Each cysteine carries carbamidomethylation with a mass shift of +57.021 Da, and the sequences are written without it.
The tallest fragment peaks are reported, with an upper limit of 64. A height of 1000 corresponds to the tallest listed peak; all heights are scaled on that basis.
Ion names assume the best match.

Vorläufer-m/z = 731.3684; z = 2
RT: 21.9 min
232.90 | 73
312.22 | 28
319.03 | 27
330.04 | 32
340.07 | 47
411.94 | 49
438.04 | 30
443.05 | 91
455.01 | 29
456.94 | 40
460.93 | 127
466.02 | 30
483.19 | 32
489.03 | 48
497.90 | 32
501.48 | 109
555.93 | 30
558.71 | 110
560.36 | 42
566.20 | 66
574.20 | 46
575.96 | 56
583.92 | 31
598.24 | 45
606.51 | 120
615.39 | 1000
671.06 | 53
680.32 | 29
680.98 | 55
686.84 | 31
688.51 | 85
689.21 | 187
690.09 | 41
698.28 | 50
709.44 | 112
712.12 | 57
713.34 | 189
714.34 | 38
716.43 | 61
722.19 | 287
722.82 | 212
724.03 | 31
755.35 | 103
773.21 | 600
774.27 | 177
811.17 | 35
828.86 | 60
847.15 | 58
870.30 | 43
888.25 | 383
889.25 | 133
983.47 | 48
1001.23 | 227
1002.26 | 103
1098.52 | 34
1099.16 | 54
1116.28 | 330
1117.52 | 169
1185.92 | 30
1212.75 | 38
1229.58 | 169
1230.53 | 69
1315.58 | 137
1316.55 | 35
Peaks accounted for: 773.21 = y7, 888.25 = y8, 1001.23 = y9, 501.48 = y9(2+), 1116.28 = y10, 558.71 = y10(2+), 1229.58 = y11, 232.90 = b2, 460.93 = b4, 574.20 = b5, 689.21 = b6, 847.15 = b8, 1315.58 = b12, 598.24 = y5-NH3, 698.28 = y6-H2O, 755.35 = y7-H2O, 870.30 = y8-H2O, 983.47 = y9-H2O, 443.05 = b4-H2O, 671.06 = b6-H2O, 615.39 = y11(2+) or y5, 722.19 = p-H2O(2+), 690.09 = b6 M+1, 774.27 = y7 M+1, 889.25 = y8 M+1, 1002.26 = y9 M+1, 1230.53 = y11 M+1, 1316.55 = b12 M+1
Assignment: TMIDLDGTPNKEK
Match probability: 0.99
Theoretical neutral mass: 1460.7181 Da
Precursor error: +2.8 ppm
Cleavages seen: 7 of 12
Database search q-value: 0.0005
Organism: Trichococcus patagoniensis

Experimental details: In terms of species, the sample is from Trichococcus patagoniensis. Experimental condition: strain: DSM 18806T; material: cells; treatment: growth at 30 °C; extract: French press lysate, in-gel tryptic digest; fraction: gel slice b. Enzyme: trypsin. Instrument: LTQ Orbitrap (fragmentation by CID). Fragment tolerance: 0.5 m/z.